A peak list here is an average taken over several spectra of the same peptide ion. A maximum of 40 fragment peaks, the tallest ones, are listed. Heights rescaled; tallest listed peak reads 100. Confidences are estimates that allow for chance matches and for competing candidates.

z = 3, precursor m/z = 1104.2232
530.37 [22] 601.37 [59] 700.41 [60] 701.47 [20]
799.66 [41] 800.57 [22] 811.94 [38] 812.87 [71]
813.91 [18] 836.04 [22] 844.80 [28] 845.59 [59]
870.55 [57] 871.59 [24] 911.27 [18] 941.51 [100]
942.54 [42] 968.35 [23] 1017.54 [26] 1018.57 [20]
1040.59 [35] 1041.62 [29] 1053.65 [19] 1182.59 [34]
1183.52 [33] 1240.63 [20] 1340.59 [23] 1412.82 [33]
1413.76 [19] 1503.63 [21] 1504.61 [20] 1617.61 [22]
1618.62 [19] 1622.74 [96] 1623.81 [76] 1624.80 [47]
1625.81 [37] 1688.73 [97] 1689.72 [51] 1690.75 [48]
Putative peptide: [TMT6plex]-LGFGC[Carbamidomethyl]M[Oxidation]GLTGTYNAPLGDEAVAAVVAHAFR (prob. 0.99)
Mods: a TMT 6/10/11-plex tag on the N-terminus, carbamidomethylation on C5 and oxidation on M6; Molecular formula: C144[13C]4H229N38[15N]O43S2; Monoisotopic mass: 3309.6477 Da; Share of listed intensity explained: 70%; Bond coverage: 14 of 29; Order not fixed by the main ion series: L1-G7, L8-T9, G10-T11, N13-A14, P15-L16, G17-D18, E19-A20, H27-R30
Labelled peaks: 530.37 y4; 601.37 y5; 700.41 y6; 799.66 y7; 870.55 y8; 941.51 y9; 1040.59 y10; 1240.63 y12; 1412.82 y14; 1622.74 y16; 811.94 y16^2; 968.35 b7; 1182.59 b9; 1340.59 b11; 1503.63 b12; 1688.73 b14; 1053.65 a8; 701.47 y6 M+1; 800.57 y7 M+1; 871.59 y8 M+1; 942.54 y9 M+1; 1041.62 y10 M+1; 1413.76 y14 M+1; 1504.61 b12 M+1; 1623.81 y16 M+1; 1689.72 b14 M+1

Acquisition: Sample from Zea mays. Precursors were fragmented using CID. Low-resolution MS/MS; allow 0.5 m/z on fragment masses.